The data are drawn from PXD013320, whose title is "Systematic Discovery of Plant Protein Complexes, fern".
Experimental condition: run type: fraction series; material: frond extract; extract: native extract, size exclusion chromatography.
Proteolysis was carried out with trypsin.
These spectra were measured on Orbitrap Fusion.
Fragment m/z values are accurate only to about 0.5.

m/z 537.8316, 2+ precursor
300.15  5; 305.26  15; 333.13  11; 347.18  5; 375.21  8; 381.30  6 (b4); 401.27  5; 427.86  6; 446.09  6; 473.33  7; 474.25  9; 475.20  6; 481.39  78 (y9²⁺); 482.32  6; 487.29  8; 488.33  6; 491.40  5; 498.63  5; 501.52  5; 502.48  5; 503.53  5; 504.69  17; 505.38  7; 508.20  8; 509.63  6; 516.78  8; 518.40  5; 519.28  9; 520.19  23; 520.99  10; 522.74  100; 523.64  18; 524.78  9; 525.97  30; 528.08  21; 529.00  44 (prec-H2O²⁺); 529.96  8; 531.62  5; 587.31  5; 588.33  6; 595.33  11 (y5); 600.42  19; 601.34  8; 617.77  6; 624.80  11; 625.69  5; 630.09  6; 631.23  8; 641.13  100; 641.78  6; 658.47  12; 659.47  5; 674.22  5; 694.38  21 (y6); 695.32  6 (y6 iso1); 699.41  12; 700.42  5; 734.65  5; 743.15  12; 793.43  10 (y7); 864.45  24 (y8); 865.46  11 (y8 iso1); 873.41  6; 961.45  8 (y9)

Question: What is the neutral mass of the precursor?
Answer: 1073.649 Da; that is (m/z − 1.00728) times 2.

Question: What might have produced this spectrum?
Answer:
1. LPAVVATLYK (confidence 99%)